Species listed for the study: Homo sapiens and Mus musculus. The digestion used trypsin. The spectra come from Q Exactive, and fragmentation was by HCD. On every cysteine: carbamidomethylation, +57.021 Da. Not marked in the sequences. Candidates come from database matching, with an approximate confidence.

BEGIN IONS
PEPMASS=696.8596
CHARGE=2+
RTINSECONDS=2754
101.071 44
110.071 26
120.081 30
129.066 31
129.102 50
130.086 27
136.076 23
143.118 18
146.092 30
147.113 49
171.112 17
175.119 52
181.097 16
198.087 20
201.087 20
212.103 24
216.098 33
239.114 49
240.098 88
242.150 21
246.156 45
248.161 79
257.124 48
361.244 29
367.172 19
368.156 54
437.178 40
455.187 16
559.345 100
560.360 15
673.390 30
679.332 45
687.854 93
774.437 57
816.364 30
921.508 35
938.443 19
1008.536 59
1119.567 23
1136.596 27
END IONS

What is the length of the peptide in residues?
Number of residues: 12.

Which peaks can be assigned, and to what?
147.113: y1 +K
248.161: y2 +T
361.244: y3 +L
559.345: y5 +PT
673.390: y6 +N
774.437: y7 +T
921.508: y8 +F
1008.536: y9 +S
1136.596: y10 +Q
257.124: b2 +QQ
129.102: y1-H2O
130.086: y1-NH3
1119.567: y10-NH3
239.114: b2-H2O
240.098: b2-NH3
367.172: b3-H2O
368.156: b3-NH3
455.187: b4-NH3
816.364: b7-H2O
101.071: a1
687.854: precursor-H2O++
198.087: int QS-H2O
212.103: int NP
216.098: int QS
120.081: Imm-F

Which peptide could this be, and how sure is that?
- QQQSFTNPTLTK (0.99)